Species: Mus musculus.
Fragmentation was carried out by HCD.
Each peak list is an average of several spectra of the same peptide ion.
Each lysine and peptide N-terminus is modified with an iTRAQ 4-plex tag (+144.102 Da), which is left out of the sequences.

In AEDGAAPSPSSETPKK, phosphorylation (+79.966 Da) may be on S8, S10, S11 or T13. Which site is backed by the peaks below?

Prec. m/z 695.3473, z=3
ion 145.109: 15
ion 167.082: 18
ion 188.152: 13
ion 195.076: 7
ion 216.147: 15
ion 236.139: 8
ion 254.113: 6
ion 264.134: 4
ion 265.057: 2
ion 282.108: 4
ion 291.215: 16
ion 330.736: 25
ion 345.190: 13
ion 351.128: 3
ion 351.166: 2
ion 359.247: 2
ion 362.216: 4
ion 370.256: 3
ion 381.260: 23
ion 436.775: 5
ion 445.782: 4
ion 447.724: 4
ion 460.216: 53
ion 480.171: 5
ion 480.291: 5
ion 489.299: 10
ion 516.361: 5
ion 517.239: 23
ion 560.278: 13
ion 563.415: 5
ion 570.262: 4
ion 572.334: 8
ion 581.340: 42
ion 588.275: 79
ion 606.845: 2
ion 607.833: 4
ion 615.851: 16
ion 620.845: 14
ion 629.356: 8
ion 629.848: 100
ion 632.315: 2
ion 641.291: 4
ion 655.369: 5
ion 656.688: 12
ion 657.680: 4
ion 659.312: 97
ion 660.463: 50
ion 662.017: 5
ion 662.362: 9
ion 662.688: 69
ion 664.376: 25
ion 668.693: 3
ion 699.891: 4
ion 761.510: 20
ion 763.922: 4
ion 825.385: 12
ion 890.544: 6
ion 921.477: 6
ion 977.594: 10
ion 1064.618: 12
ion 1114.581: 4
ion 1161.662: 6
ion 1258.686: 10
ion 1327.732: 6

Assigned site S8: AEDGAAPS(ph)PSSETPKK. There is a fit between y8^2+ at 581.340, y7 at 1064.618 and y8 at 1161.662 and S8, and none between y8^2+ at 581.340, y7 at 1064.618 and y8 at 1161.662 and S10. y8^2+ at 581.340, y6 at 977.594 and y7 at 1064.618 can be explained by S8 but not by S11. A modification at S8 accounts for y4^2+ at 381.260, y8^2+ at 581.340 and y4 at 761.510, whereas one at T13 does not.

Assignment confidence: secure, 99%
Fragment annotation: {"b6": 659.312, "b5": 588.275, "precursor-H3PO4^3+": 662.688, "b3": 460.216, "y3": 660.463, "y8^2+": 581.340, "y10-H3PO4^2+": 664.376, "y3^2+": 330.736, "b4": 517.239, "y4^2+": 381.260, "y4": 761.510, "y1": 291.215, "y9-H3PO4^2+": 615.851, "intact tag": 145.109, "b1": 216.147, "a1": 188.152, "a5": 560.278, "b2": 345.190, "y7": 1064.618, "b8-H3PO4": 825.385, "y6": 977.594, "y6^2+": 489.299, "y8-H2O^2+": 572.334, "y5": 890.544, "y8": 1161.662, "y10-H3PO4": 1327.732, "y5-H2O^2+": 436.775, "y2": 563.415, "y6-H2O^2+": 480.291, "b6-H2O": 641.291, "y5^2+": 445.782, "b5-H2O": 570.262, "y11-H3PO4^2+": 699.891, "y13-H3PO4^2+": 763.922, "int(PK)": 370.256, "int(PS(ph))": 265.057}